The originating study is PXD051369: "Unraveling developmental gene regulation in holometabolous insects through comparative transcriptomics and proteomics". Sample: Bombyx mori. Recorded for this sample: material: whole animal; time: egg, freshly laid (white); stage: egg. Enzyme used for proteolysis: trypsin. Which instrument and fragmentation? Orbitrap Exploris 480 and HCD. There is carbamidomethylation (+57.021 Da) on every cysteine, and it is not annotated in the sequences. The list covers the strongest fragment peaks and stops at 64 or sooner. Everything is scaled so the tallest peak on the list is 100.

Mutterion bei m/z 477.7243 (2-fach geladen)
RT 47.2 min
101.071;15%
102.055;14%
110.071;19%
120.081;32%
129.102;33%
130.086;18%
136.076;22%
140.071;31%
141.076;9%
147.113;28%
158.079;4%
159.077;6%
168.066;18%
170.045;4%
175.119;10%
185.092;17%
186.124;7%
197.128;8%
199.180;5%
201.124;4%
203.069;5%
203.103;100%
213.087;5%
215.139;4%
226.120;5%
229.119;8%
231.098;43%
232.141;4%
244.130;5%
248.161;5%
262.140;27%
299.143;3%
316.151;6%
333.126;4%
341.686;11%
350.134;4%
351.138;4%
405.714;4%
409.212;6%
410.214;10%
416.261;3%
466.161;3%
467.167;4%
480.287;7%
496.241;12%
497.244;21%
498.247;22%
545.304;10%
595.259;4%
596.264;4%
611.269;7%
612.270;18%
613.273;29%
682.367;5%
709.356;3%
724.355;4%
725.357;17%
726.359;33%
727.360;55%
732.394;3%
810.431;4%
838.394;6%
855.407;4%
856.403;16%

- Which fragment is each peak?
  y1 +K 147.11, y2 +D 262.14, y3 +F 409.21, y4 +S 496.24, y5 +D 611.27, y6 +I 724.36, b2 +TE 231.10, y1-H2O 129.10, y1-NH3 130.09, y2-H2O 244.13, b2-H2O 213.09, a2 203.10, int. IDS 316.15, int. DSF 350.13, immonium E 102.06, immonium F 120.08

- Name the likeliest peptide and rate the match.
  #1 TEIDSFDK | 0.99